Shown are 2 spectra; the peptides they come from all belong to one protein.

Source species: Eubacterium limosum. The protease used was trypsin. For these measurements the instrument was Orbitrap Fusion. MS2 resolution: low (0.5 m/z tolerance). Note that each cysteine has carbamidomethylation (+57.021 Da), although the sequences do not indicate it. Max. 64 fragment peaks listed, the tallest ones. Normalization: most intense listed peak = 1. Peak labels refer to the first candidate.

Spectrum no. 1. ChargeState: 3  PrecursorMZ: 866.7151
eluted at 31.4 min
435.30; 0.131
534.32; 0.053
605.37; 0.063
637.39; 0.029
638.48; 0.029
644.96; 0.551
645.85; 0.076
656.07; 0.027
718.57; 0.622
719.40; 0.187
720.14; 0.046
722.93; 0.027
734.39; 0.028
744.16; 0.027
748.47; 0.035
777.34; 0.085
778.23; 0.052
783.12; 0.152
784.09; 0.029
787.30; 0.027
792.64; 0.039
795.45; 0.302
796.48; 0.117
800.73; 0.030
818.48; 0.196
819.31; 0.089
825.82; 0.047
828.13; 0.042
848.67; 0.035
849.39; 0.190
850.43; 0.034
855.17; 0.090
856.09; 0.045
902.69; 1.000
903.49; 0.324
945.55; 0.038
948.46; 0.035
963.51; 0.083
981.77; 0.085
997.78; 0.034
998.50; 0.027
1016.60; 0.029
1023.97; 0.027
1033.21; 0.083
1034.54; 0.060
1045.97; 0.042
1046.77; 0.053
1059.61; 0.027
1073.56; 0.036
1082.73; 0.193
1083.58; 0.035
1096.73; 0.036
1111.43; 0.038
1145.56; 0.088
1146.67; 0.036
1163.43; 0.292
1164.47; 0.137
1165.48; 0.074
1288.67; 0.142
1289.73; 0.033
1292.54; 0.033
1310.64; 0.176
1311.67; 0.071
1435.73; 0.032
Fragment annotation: y3 = 435.30 | y4 = 534.32 | y5 = 605.37 | y6 = 734.39 | y7 = 849.39 | y8 = 948.46 | y11 = 1288.67 | y11^2 = 644.96 | y12 = 1435.73 | y12^2 = 718.57 | y13^2 = 783.12 | y14^2 = 818.48 | y16^2 = 902.69 | y18^2 = 981.77 | y19^2 = 1045.97 | b5 = 637.39 | b7 = 795.45 | b9 = 963.51 | b10 = 1034.54 | b11 = 1163.43 | b12 = 1310.64 | b19^2 = 1033.21 | b20^2 = 1082.73 | y9-NH3 = 1059.61 | b7-H2O = 777.34 | b9-H2O = 945.55 | b10-H2O = 1016.60 | b11-H2O = 1145.56 | b19-H2O^2 = 1023.97 | b20-H2O^2 = 1073.56 | b7-H2O M+1 = 778.23 | b7 M+1 = 796.48 | y7 M+1 = 850.43 | b11-H2O M+1 = 1146.67 | b11 M+1 = 1164.47 | y11 M+1 = 1289.73 | b12 M+1 = 1311.67
Match: YSQEEGTPAAEFPDQVDEAVMER 0.99

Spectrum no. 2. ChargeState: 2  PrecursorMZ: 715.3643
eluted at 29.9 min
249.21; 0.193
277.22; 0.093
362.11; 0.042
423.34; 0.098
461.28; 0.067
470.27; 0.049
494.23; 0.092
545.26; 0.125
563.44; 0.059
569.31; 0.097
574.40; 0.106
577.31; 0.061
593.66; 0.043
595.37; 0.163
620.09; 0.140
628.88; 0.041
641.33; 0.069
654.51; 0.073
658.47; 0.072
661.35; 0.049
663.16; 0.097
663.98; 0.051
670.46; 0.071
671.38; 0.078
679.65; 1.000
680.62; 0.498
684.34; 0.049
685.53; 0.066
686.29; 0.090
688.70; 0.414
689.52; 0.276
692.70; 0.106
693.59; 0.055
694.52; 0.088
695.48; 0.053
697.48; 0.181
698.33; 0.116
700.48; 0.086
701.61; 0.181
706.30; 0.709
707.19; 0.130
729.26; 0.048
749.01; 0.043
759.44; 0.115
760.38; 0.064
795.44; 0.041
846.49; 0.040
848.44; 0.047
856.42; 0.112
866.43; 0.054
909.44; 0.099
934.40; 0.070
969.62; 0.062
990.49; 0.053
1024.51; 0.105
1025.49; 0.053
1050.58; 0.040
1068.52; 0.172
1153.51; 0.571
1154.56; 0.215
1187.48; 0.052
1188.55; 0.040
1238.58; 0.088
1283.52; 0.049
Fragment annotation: y3 = 423.34 | y4 = 494.23 | y5 = 595.37 | y6 = 694.52 | y7 = 795.44 | y8 = 909.44 | y9 = 1024.51 | y10 = 1153.51 | b2 = 277.22 | b11 = 1283.52 | b9-NH3 = 990.49 | a2 = 249.21 | precursor-H2O^2 = 706.30 | y9 M+1 = 1025.49 | y10 M+1 = 1154.56
Match: YIEDNTVTAYLK 0.99

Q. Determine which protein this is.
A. Ribosomal protein uS12 methylthiotransferase RimO (rimO, A0AAC9QWS1).

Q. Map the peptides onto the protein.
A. YIEDNTVTAYLK (140-151), YSQEEGTPAAEFPDQVDEAVMER (335-357).

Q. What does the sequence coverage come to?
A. Residues covered: 35; residues in the protein: 446; coverage: 8%.